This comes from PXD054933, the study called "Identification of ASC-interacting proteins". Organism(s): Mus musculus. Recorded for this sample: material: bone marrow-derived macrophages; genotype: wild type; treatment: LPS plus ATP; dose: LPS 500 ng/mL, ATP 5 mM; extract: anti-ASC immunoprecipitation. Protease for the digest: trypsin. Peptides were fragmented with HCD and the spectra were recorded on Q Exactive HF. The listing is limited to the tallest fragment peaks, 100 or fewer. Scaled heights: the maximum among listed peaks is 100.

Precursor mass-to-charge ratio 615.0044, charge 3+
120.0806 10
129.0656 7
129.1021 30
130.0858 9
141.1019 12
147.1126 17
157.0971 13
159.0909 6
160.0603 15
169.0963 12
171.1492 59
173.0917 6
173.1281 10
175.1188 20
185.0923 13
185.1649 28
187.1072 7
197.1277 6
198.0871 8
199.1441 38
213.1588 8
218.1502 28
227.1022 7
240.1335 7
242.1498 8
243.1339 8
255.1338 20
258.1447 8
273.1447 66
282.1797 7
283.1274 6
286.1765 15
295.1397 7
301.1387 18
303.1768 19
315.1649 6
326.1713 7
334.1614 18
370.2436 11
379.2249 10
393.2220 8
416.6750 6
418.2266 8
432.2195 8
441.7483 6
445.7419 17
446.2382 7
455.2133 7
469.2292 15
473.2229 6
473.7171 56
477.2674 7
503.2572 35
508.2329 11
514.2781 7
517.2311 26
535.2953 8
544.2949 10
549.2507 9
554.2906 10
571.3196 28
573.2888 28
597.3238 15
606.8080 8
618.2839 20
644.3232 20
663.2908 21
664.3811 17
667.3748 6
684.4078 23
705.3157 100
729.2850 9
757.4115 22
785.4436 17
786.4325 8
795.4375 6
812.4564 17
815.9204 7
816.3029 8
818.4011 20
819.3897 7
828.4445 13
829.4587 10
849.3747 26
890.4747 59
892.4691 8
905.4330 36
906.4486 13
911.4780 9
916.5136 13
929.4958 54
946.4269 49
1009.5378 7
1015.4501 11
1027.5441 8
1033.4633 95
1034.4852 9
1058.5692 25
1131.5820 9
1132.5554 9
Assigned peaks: 890.47 y8+; 185.16 a2+; 1058.57 y10+; 175.12 y1+; 785.44 b7+; 445.74 y8++; 664.38 y6+; 120.08 Imm-F; 213.16 b2+; 393.22 b7++; 535.30 b5+; 477.27 b9++; 815.92 y15++; 441.75 b8++
Top candidate: LVAHNLHPAPEFTAAVR (90%)
Elemental formula: C84H131N25O22
Calculated monoisotopic mass: 1841.9901 Da
Precursor mass error: +0.7 ppm
Intensity explained: 14%
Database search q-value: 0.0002
Neutral mass: 1841.991 Da
Order taken from the database: L1-V2, A3-N5, L6-H7, P10-E11, F12-V16
Likely interfering peptide: KQISNLQQSISDAEQR [z=3] - 303.18 y2+; 370.24 b3+; 432.22 y3+; 503.26 y4+; 571.32 b5+; 618.28 y5+; 705.32 y6+; 812.46 b7+; 818.40 y7+; 905.43 y8+; 1027.54 b9+